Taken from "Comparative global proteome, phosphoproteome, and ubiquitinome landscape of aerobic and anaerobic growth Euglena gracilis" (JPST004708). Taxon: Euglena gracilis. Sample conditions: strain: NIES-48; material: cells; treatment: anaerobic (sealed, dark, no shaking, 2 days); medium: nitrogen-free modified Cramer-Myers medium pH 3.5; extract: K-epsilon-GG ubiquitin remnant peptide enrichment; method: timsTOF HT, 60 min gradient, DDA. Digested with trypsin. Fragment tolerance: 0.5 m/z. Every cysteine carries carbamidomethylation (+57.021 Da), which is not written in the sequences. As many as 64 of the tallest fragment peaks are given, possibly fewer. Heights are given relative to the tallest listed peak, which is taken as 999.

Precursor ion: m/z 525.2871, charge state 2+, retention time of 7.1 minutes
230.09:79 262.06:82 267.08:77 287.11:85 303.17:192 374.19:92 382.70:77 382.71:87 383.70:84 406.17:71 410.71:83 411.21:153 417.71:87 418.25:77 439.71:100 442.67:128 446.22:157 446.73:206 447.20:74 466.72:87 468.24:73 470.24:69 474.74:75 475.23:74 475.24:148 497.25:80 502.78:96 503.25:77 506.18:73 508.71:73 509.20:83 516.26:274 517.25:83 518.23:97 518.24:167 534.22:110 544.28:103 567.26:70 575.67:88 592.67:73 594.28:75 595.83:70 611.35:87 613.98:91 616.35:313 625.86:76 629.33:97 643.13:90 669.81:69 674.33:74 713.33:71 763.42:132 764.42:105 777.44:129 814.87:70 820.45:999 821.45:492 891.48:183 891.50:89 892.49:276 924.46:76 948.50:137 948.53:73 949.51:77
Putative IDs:
1. TGAGFK(gg)AGVK 0.98
Formula: C46H76N14O14
Precursor error: -6.6 ppm
Intensity explained: 42%
Cleavages seen: 7 of 9
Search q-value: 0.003
From protein: Ribulose bisphosphate carboxylase large chain (rbcL, P00878)
Protein positions: 9-18
Observed mass: 1048.560 Da
Ion assignments:
y7+ 820.45
y7+ M+1 821.45
y5+ 616.35
precursor-H2O++ 516.26
y3+ 303.17
y8+ 891.48
y8++ 446.22
y9+ 948.50
y6+ 763.42
y4+ 374.19
b4+ 287.11
y7++ 410.71
b3+ 230.09
y9++ 474.74
a5+ 406.17